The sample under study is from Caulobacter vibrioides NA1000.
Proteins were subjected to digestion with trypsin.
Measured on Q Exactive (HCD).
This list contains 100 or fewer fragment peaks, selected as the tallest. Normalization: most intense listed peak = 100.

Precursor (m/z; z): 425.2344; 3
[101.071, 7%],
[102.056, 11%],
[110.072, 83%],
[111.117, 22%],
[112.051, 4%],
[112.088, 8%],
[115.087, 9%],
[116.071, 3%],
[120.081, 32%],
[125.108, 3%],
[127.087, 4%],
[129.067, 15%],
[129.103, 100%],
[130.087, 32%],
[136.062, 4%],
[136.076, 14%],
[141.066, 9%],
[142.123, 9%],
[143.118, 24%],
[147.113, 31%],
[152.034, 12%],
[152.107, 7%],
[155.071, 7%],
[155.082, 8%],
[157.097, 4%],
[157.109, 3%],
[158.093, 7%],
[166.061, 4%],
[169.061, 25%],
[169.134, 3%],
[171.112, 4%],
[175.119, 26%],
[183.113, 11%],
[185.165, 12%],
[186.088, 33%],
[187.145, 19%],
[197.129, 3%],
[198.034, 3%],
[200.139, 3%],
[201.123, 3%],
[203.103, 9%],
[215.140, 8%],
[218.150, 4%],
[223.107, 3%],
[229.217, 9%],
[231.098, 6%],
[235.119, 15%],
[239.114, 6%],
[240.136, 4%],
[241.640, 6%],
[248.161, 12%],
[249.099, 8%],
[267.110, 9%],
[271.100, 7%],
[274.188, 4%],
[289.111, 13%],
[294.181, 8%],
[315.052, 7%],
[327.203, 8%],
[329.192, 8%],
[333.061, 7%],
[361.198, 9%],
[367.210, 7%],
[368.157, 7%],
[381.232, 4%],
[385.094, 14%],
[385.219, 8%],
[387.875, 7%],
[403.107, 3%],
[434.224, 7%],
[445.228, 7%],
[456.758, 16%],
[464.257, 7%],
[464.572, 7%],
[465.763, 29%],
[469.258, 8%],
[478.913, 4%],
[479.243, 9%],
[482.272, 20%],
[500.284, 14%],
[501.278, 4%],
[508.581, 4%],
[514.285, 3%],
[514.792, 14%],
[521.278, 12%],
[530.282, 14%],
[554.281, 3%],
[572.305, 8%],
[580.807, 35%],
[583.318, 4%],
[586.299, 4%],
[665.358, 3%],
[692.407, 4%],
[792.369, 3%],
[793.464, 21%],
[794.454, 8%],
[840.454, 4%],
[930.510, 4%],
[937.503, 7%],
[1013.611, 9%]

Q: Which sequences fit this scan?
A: LTEHTERLFK
Probability correct: 99%
Runners-up: none close

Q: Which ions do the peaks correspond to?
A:
y1: 147.113
y2: 294.181
y5: 692.407
y6: 793.464
y7: 930.510
y7^2: 465.763
y8^2: 530.282
y9^2: 580.807
b2: 215.140
b7^2: 434.224
y1-H2O: 129.103
y1-NH3: 130.087
y7-H2O^2: 456.758
y8-H2O^2: 521.278
b2-H2O: 197.129
a2: 187.145
int(TEH): 368.157
int(TERL): 500.284
E immonium: 102.056
H immonium: 110.072
R-NH3 immonium: 112.088
F immonium: 120.081

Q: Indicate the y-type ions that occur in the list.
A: y1, y2, y5, y6, y7, y8 and y9.

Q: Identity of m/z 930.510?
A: m/z 930.510 is identified as y7, representing the last 7 residues (HTERLFK), charge 1+.